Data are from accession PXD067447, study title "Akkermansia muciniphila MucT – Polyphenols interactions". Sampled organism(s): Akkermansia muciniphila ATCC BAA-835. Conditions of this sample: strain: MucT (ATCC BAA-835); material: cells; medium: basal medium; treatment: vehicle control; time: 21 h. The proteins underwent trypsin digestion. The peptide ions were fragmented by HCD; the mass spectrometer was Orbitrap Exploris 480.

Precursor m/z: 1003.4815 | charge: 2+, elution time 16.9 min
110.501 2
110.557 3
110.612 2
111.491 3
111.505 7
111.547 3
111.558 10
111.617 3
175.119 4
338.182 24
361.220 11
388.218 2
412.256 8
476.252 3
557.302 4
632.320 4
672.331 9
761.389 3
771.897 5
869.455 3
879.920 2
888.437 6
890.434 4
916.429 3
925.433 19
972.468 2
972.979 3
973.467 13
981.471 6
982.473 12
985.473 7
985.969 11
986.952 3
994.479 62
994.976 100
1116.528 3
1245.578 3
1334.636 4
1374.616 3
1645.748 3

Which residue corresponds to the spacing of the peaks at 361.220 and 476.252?
The gap equals 115.032 and corresponds to aspartate (D), which has a residue mass of 115.027.

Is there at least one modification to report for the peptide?
Nope.

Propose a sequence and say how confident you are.
TEAVRDFAPEEERDSVR
Certainty: very strong
Next best: -

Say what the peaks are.
175.119 y1 | 361.220 y3 | 476.252 y4 | 761.389 y6 | 1334.636 y11 | 888.437 y15++ | 557.302 b5 | 672.331 b6 | 890.434 b8 | 1116.528 b10 | 1245.578 b11 | 1374.616 b12 | 1645.748 b14 | 916.429 b16++ | 879.920 y15-NH3++ | 994.479 prec-H2O++ | 994.976 prec-NH3++

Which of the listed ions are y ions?
y1, y3, y4, y6, y11 and y15.

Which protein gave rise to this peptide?
Oxidoreductase domain protein (Amuc_2166, B2UPU5), residues 45 to 61.

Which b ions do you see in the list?
b5, b6, b8, b10, b11, b12, b14 and b16.